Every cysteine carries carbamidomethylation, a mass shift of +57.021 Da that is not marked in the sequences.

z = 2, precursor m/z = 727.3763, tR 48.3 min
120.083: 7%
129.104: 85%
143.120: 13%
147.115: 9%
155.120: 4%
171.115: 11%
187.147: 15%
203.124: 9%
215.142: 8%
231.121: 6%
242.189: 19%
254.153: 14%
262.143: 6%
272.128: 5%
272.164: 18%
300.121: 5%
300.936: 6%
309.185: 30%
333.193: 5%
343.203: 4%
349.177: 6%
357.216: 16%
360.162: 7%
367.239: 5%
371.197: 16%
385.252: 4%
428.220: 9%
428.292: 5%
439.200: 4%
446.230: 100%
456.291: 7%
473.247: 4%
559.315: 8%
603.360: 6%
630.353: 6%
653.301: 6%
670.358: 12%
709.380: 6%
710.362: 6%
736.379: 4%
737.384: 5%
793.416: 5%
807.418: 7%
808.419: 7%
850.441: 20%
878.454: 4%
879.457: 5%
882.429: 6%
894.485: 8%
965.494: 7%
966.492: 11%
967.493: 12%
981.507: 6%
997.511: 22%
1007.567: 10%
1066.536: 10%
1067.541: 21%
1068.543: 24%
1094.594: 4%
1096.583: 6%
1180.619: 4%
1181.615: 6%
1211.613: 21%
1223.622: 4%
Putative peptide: VMELVQEYEVSK
Match confidence: strong
Matched intensity: 18% | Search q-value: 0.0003 | Protein: Putative pre-16S rRNA nuclease (ruvX, A0AAW9K9L0) | Residues: 45-56 | Taxon: Carnobacterium maltaromaticum | Neutral mass: 1452.738 Da | Residues whose order the peaks leave open: V1-M2, Q6-S11
Labelled peaks:
147.115 → y1
882.429 → y7
981.507 → y8
1094.594 → y9
1223.622 → y10
231.121 → b2
360.162 → b3
473.247 → b4
129.104 → y1-H2O
203.124 → a2

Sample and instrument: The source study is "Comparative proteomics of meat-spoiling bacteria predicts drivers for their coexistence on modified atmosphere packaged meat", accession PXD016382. The sample: material: bacterial cells; medium: meat simulation medium; time: exponential growth phase. Digestion was done with trypsin. Tandem mass spectra were obtained on Q Exactive HF-X by means of HCD fragmentation.